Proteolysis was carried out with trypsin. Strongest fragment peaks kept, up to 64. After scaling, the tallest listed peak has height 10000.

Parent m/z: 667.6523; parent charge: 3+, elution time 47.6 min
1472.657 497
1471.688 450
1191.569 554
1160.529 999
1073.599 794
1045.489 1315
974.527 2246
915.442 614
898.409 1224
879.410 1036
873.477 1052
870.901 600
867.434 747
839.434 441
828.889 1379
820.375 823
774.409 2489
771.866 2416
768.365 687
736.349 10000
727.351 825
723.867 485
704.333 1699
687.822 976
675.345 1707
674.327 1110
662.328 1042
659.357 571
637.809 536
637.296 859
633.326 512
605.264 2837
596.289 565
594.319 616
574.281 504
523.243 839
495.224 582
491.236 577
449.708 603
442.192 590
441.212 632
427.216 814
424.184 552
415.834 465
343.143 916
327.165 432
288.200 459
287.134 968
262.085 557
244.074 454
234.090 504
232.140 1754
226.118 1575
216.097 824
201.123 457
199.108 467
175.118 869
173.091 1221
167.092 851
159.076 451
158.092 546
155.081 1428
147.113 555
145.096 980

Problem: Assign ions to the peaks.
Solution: 145.096 a2, 155.081 b2-H2O, 158.092 y1-NH3, 173.091 b2, 175.118 y1, 199.108 internal PT, 216.097 internal TN, 226.118 b3-H2O, 232.140 y2, 287.134 internal ATN, 327.165 b4-H2O, 427.216 internal PTLD, 441.212 b5-H2O, 442.192 b5-NH3, 449.708 y8^2+, 523.243 y9^2+, 574.281 internal PTLDF, 605.264 y6, 637.296 y11^2+, 687.822 y12^2+, 704.333 y7, 727.351 b14^2+, 736.349 y13^2+, 768.365 internal PTLDFH[Carbamidomethyl], 771.866 y14^2+, 820.375 y15-NH3^2+, 828.889 y15^2+, 870.901 y16-NH3^2+, 879.410 y16^2+, 898.409 y8, 1045.489 y9, 1471.688 y13

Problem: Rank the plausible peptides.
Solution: ATATNAPTLDFH[Carbamidomethyl]VGSNDGR
Probability correct: 90%